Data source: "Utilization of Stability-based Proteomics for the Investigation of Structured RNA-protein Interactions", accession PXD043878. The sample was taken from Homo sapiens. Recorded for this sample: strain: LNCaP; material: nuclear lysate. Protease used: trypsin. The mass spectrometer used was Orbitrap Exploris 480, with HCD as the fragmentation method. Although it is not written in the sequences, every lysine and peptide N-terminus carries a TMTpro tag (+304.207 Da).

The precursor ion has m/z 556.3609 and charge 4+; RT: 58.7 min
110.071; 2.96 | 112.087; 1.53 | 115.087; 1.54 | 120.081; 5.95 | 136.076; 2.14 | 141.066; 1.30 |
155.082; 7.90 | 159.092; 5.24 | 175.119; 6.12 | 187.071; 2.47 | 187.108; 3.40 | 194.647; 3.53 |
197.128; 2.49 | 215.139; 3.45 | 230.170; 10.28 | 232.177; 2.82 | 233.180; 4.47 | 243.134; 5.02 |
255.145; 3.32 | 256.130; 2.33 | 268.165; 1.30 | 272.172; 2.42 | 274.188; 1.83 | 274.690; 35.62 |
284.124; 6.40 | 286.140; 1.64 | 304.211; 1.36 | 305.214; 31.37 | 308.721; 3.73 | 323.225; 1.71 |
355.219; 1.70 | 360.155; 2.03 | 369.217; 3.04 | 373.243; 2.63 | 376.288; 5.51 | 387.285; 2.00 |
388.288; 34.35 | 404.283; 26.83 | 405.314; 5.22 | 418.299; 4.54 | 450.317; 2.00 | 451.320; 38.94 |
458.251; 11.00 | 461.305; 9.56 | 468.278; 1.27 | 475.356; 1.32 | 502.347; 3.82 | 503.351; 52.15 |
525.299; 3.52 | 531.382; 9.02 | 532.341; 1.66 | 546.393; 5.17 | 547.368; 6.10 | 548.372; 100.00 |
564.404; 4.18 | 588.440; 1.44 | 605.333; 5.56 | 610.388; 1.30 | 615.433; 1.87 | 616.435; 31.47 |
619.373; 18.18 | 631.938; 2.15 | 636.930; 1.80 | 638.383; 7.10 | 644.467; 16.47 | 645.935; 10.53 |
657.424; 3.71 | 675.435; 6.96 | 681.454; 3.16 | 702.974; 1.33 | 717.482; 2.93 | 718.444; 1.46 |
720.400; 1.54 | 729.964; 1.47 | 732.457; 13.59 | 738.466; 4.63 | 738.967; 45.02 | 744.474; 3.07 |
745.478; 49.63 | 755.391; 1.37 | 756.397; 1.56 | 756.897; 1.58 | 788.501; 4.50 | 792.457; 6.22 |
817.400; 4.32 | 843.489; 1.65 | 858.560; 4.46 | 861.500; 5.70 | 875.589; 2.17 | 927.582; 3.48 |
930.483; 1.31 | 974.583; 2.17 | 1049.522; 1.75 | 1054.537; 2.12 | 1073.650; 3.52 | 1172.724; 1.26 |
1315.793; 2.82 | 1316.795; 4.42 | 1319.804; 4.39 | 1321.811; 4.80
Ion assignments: 451.32 y1 +K, 548.37 y2 +P, 274.69 y2^2, 404.28 b1 +V, 503.35 b2 +V, 616.44 b3 +L, 745.48 b4 +E, 858.56 b5 +L, 645.94 b6^2 +K, 681.45 b7^2 +A, 738.97 b8^2 +D, 788.50 b9^2 +V, 636.93 b6-H2O^2, 729.96 b8-H2O^2, 376.29 a1, 475.36 a2, 588.44 a3, 717.48 a4, 187.07 int AD, 197.13 int VP, 215.14 int LE-CO, 243.13 int LE, 286.14 int ADV, 546.39 int LK, 619.37 int KAD, 657.42 int ELK-H2O, 675.44 int ELK, 718.44 int KADV, 732.46 int LKAD, 305.21 tag ion
Proposed peptide: VVLELKADVVPK (firm)
Modifications: only the fixed ones
Error: -3.9 ppm
From protein: Peptidyl-prolyl cis-trans isomerase F, mitochondrial (PPIF, P30405)
Position in protein: 62-73
Taxon: Homo sapiens
Order not fixed by the main ion series: none